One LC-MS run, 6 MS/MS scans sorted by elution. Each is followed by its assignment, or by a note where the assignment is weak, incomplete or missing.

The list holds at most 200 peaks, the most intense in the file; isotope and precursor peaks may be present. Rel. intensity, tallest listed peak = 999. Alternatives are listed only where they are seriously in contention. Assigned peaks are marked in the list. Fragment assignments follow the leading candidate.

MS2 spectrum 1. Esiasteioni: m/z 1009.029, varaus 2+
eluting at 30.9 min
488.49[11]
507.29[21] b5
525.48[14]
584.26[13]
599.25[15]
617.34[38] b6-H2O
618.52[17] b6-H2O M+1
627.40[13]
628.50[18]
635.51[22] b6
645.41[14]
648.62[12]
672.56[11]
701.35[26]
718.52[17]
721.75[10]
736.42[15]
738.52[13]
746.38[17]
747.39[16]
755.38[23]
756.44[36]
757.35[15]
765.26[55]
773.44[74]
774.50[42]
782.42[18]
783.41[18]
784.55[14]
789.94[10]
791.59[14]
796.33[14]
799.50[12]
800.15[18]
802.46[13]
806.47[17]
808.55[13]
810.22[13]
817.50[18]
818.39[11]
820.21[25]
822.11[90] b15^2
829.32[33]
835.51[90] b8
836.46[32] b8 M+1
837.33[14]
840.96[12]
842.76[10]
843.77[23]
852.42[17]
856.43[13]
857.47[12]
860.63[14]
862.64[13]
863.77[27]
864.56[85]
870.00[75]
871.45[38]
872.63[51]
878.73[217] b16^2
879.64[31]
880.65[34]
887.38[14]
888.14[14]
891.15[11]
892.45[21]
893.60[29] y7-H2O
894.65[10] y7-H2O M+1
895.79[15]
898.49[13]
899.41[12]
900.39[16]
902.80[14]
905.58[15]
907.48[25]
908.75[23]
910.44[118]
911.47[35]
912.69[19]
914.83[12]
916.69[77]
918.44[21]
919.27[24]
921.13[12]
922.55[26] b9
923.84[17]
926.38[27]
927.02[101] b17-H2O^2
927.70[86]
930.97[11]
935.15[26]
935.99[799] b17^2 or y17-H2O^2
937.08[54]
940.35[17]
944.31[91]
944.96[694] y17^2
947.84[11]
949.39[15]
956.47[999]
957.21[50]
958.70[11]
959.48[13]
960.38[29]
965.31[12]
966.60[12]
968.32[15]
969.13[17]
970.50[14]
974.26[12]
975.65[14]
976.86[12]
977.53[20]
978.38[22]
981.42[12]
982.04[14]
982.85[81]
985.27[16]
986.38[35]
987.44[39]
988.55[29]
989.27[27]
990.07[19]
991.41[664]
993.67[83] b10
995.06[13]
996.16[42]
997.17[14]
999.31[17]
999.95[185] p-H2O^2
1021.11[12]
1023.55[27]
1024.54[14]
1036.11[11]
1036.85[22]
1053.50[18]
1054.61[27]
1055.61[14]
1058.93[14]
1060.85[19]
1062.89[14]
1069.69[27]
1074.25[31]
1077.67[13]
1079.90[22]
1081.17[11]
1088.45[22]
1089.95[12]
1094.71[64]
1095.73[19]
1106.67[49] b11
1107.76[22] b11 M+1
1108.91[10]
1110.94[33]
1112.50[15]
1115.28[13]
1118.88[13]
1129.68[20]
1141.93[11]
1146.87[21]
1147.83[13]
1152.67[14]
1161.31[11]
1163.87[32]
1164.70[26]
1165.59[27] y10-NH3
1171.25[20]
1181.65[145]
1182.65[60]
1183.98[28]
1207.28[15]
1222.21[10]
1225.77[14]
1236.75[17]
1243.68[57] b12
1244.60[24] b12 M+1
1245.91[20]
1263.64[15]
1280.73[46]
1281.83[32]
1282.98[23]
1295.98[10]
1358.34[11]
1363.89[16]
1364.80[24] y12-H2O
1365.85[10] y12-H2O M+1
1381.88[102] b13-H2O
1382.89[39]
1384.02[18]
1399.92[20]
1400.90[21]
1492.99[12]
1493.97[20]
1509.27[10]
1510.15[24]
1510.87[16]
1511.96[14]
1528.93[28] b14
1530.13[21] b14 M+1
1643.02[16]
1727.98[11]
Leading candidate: KGSSFQTVSALHRENLN[+0.9840]K (prob. 40%); alternatively KGSSFQ[+0.9840]TVSALHRENLNK (prob. 15%); alternatively KGSSFQTVSALHREN[+0.9840]LNK (prob. 15%); alternatively KGSSFQTVSALHR[+0.9840]ENLNK (prob. 10%)
Localization is not certain.

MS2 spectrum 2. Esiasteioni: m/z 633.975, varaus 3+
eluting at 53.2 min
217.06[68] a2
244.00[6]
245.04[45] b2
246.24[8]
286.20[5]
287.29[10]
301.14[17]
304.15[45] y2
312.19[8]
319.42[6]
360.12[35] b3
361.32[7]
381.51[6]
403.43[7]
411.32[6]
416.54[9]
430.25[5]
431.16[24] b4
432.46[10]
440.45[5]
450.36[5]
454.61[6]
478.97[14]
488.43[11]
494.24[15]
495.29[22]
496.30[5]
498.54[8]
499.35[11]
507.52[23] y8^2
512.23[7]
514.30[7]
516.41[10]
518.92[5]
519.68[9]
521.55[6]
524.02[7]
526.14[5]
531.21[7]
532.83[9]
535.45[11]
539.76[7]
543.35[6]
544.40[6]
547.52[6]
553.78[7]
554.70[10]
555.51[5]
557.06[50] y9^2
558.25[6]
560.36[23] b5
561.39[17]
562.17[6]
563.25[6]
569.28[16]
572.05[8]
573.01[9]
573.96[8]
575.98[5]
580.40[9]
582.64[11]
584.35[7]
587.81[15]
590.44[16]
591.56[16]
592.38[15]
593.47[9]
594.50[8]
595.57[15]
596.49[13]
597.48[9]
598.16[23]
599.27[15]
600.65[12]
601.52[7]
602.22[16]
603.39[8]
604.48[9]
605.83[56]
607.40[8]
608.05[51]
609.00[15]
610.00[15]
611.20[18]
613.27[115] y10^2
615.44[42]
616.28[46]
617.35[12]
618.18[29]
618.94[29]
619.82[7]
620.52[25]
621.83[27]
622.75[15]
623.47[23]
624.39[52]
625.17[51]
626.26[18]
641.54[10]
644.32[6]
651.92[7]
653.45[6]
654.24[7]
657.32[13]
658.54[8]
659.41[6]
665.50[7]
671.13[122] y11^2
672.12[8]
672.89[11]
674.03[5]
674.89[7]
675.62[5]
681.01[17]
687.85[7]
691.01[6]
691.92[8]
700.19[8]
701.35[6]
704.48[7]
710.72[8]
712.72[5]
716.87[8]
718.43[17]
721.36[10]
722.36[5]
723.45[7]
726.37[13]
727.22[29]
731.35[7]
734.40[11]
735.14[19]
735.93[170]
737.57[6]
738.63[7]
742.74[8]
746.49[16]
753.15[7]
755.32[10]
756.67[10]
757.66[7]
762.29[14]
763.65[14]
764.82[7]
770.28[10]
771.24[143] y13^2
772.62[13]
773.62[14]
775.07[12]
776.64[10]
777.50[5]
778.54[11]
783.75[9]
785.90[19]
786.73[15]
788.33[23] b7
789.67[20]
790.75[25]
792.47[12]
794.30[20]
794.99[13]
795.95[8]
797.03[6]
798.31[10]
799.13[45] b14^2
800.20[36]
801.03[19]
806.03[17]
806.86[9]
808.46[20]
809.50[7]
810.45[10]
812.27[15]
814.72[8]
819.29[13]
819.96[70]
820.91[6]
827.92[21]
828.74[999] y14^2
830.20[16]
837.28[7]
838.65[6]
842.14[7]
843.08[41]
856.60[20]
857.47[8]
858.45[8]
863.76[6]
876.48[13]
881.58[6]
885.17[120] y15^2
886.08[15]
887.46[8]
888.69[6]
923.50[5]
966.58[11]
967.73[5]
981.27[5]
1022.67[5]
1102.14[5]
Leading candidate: MLDAEDIVNTPK[+57.0215]PDER (prob. 70%)

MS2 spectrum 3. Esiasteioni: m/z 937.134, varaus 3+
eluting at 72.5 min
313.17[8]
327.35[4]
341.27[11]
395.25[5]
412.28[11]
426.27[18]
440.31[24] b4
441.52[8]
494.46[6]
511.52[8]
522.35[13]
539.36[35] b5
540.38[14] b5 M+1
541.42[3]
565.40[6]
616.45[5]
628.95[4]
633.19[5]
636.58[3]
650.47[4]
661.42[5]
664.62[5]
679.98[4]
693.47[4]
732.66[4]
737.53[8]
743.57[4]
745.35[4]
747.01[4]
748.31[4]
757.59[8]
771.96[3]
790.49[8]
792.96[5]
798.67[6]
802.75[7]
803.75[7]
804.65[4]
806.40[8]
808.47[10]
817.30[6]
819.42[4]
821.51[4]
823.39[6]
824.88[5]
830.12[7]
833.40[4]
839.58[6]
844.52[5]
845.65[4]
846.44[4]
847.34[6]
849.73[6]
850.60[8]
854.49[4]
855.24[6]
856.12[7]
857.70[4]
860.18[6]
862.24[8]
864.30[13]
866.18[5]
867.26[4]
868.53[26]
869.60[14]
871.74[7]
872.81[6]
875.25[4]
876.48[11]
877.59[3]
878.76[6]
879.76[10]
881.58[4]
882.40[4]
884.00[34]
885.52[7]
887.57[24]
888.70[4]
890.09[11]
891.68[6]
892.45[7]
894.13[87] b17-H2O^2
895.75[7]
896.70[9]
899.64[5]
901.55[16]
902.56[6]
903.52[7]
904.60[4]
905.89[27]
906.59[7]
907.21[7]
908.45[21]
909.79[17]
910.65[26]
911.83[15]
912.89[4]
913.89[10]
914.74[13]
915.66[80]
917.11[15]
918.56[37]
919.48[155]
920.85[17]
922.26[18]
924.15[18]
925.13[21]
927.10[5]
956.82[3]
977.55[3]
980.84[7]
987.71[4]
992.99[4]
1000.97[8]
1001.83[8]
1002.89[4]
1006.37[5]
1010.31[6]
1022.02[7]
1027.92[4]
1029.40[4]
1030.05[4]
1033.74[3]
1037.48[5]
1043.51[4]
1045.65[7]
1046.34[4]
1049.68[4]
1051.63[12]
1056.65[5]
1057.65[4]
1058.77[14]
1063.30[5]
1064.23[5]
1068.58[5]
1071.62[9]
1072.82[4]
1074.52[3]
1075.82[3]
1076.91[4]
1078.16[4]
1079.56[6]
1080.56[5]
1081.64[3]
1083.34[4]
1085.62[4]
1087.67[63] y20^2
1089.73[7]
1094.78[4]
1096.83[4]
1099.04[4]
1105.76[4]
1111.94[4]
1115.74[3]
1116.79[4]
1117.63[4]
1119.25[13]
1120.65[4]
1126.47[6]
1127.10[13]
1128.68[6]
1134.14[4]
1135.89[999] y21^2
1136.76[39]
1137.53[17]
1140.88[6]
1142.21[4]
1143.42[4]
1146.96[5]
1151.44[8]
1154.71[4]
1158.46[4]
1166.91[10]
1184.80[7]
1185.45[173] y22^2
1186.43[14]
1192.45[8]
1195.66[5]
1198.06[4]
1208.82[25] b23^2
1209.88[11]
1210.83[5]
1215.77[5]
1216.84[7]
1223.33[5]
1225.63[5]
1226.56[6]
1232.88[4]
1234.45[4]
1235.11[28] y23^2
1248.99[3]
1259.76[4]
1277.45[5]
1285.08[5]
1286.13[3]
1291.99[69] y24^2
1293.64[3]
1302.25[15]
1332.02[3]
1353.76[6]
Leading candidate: IINVVPGDSGVYSFEVQN[+0.9840]PVGKDSC[+57.0215]K (prob. 55%); alternatively IINVVPGDSGVYSFEVQ[+0.9840]NPVGKDSC[+57.0215]K (prob. 25%)
Localization is not certain.

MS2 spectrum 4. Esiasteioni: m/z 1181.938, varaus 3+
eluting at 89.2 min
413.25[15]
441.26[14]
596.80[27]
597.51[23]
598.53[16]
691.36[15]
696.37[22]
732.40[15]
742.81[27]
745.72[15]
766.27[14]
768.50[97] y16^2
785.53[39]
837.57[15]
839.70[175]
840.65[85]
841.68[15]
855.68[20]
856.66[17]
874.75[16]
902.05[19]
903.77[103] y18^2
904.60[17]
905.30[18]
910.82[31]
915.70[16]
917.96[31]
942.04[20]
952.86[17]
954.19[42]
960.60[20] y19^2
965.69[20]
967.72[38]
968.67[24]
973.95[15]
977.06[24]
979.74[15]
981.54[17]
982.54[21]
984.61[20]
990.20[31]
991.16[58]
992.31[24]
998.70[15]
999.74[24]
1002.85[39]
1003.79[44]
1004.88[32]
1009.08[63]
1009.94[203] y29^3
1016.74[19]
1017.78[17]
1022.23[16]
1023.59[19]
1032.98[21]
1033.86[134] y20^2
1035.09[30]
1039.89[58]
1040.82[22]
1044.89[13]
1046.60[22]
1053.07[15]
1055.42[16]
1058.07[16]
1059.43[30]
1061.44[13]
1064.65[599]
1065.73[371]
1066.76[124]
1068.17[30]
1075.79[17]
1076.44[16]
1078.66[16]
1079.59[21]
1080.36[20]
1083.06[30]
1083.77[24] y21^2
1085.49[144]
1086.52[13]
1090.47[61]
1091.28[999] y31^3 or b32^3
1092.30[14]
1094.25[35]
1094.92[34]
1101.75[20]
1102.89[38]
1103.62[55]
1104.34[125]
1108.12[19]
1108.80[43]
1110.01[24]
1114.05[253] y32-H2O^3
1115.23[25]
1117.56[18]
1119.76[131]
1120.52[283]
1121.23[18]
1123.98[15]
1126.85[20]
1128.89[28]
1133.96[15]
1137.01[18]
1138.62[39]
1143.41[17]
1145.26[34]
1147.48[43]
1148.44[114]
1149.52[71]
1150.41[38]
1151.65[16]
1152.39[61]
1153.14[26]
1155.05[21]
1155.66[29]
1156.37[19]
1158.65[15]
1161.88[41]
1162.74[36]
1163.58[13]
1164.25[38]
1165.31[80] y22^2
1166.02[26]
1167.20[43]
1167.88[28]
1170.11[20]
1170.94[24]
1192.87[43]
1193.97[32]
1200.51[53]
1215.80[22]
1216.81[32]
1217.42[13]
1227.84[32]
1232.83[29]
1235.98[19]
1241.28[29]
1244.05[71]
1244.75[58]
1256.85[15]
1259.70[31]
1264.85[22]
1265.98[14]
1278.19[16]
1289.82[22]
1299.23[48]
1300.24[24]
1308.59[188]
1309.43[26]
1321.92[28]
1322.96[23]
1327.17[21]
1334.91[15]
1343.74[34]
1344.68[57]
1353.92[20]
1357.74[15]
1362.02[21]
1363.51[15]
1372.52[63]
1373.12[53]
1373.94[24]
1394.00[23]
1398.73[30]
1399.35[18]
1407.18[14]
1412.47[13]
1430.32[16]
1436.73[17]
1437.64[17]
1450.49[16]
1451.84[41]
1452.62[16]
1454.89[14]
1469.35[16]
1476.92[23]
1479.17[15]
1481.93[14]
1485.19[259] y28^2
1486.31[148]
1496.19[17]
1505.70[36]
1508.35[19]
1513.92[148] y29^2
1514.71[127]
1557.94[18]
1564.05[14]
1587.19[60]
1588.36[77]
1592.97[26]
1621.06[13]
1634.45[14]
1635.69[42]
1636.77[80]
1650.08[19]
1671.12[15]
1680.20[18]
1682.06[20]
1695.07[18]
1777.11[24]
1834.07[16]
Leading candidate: VSSPFGPQEQSAYVFIRDAAAEKPGAPGSPLN[+0.9840]VR (prob. 40%); alternatively VSSPFGPQEQ[+0.9840]SAYVFIRDAAAEKPGAPGSPLNVR (prob. 10%)
Localization is not certain.

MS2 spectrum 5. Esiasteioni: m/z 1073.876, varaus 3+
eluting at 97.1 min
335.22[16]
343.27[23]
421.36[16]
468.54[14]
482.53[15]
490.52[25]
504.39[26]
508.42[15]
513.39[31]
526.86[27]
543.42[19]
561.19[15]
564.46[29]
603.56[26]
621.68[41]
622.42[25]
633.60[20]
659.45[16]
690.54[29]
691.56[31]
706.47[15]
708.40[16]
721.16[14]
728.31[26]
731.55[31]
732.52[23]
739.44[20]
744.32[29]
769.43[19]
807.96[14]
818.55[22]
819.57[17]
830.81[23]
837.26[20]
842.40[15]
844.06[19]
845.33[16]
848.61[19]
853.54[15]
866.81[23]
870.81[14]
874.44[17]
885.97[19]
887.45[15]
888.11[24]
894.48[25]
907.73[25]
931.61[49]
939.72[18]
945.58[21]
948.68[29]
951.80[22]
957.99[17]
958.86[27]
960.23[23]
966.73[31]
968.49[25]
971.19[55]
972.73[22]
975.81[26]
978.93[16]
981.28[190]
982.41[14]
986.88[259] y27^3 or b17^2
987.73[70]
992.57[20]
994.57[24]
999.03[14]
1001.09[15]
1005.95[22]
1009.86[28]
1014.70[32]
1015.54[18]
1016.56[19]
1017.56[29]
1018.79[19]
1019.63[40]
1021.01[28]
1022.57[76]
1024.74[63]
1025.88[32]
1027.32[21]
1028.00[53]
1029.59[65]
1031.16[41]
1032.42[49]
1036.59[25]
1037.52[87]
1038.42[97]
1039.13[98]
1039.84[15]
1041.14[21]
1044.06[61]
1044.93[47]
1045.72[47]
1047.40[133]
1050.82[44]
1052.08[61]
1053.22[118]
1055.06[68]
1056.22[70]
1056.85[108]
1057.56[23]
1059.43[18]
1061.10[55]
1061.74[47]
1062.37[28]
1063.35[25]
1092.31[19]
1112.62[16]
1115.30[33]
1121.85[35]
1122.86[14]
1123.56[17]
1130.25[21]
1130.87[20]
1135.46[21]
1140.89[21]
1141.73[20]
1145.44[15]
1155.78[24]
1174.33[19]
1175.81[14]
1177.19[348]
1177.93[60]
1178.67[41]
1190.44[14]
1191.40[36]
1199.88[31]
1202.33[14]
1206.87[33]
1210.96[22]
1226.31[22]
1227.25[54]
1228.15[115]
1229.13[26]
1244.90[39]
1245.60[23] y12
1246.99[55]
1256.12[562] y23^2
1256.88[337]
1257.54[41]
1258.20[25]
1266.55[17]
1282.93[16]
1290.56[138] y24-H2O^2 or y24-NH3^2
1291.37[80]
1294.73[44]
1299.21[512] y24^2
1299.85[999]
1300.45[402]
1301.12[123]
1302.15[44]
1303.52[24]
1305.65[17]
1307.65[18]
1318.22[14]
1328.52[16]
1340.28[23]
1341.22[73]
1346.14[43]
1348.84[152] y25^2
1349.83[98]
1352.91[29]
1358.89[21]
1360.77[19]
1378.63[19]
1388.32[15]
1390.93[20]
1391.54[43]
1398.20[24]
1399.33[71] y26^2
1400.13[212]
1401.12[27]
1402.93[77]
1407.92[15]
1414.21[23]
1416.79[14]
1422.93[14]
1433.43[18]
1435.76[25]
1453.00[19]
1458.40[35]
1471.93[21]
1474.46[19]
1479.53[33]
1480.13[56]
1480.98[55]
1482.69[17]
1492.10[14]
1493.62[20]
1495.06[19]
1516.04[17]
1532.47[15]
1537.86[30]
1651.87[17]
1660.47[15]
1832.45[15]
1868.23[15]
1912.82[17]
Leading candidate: FLC[+57.0215]TVSGTPVIEIIWQKDGAALSPSPDC[+57.0215]R via the M+2 peak (prob. 35%); alternatively FLC[+57.0215]TVSGTPVIEIIWQ[+0.9840]KDGAALSPSPDC[+57.0215]R via the M+1 peak (prob. 10%)
The extra dalton could be deamidation or an isotope peak.

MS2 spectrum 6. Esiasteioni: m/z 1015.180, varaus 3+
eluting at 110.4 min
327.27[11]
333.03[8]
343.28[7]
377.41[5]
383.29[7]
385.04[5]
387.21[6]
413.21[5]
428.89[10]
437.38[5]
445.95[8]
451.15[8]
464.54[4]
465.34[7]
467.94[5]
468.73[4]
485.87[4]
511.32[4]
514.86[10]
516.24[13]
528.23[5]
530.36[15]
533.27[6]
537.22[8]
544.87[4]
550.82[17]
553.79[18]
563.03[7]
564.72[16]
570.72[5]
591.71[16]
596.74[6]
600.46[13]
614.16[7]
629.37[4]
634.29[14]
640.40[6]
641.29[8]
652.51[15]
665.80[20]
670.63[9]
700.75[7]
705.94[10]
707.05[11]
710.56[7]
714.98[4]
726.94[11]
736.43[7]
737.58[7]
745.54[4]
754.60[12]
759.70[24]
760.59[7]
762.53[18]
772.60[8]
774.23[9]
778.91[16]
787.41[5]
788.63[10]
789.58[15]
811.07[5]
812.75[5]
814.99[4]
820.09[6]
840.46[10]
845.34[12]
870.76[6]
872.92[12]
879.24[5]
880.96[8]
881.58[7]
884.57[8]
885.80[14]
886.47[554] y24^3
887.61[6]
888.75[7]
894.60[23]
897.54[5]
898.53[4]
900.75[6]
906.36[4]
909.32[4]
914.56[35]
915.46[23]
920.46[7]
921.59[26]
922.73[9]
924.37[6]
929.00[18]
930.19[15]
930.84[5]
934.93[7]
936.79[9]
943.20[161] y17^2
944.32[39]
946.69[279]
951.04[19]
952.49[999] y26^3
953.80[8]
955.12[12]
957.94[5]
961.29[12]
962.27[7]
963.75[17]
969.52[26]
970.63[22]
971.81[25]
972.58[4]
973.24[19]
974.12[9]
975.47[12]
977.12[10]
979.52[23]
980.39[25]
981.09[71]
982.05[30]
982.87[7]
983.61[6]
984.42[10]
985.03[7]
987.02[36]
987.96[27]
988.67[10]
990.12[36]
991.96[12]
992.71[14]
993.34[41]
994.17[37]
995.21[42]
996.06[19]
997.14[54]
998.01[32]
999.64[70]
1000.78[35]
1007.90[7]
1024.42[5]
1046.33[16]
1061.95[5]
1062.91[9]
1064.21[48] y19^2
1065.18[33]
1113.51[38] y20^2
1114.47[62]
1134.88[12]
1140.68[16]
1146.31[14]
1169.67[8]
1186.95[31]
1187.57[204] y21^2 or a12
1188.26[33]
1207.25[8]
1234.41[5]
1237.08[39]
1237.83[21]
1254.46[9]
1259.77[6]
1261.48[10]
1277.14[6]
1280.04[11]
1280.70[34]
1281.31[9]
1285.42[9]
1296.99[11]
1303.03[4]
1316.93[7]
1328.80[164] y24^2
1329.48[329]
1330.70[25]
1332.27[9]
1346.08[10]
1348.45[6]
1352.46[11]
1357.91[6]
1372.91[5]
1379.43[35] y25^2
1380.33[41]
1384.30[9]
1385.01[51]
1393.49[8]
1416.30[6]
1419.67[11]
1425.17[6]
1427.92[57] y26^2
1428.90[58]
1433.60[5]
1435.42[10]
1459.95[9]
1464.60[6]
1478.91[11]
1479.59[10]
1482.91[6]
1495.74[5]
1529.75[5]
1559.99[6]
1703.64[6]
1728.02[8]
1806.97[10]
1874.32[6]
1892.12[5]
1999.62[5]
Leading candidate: TSPTPSVFVELGEEELEAVTARPEAVER via the M+1 peak (prob. 85%)
PTMs: none | Matched intensity: 42% | Residues the ladder does not order: T1-S2, P5-F8, E10-L11, G12-R28

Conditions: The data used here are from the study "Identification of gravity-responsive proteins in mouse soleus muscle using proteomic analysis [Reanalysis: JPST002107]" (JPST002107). Sample source (organism): Mus musculus. Digestion protease: trypsin. The measurements used LTQ Orbitrap Elite as the mass spectrometer and CID for fragmentation. The fragment scans are low resolution (about ±0.5 m/z).